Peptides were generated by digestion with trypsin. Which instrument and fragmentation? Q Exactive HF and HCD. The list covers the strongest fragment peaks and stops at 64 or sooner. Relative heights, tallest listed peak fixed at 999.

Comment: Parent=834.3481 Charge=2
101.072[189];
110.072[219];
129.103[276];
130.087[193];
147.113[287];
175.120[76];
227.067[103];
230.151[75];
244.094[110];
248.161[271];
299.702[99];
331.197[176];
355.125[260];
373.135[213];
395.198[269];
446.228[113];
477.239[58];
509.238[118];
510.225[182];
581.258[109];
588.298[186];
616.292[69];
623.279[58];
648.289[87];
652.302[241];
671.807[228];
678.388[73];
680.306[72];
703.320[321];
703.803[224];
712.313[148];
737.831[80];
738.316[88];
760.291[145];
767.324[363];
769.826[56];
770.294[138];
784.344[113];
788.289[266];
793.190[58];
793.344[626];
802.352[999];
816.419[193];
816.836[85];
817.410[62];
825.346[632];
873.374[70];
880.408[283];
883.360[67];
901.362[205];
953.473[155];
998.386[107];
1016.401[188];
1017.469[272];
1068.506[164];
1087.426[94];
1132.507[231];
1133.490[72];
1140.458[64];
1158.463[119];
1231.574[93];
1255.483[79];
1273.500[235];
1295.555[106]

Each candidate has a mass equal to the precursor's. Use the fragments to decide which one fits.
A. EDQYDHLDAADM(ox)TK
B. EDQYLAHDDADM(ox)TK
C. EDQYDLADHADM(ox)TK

EDQYDHLDAADM(ox)TK, listed as A.

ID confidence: 0.99
Peak assignments:
- 147.113: y1+
- 248.161: y2+
- 395.198: y3+
- 510.225: y4+
- 581.258: y5+
- 652.302: y6+
- 767.324: y7+
- 880.408: y8+
- 1017.469: y9+
- 509.238: y9++
- 1132.507: y10+
- 1295.555: y11+
- 648.289: y11++
- 712.313: y12++
- 769.826: y13++
- 373.135: b3+
- 788.289: b6+
- 901.362: b7+
- 1016.401: b8+
- 1087.426: b9+
- 1158.463: b10+
- 1273.500: b11+
- 129.103: y1-H2O+
- 130.087: y1-NH3+
- 230.151: y2-H2O+
- 331.197: y3-CH4SO+
- 446.228: y4-CH4SO+
- 588.298: y6-CH4SO+
- 953.473: y9-CH4SO+
- 477.239: y9-CH4SO++
- 703.320: y12-H2O++
- 703.803: y12-NH3++
- 737.831: y13-CH4SO++
- 227.067: b2-H2O+
- 355.125: b3-H2O+
- 883.360: b7-H2O+
- 998.386: b8-H2O+
- 1140.458: b10-H2O+
- 1255.483: b11-H2O+
- 760.291: a6+
- 873.374: a7+
- 802.352: p-CH4SO++
- 825.346: p-H2O++
- 244.094: int(DQ)
- 101.072: imm Q
- 110.072: imm H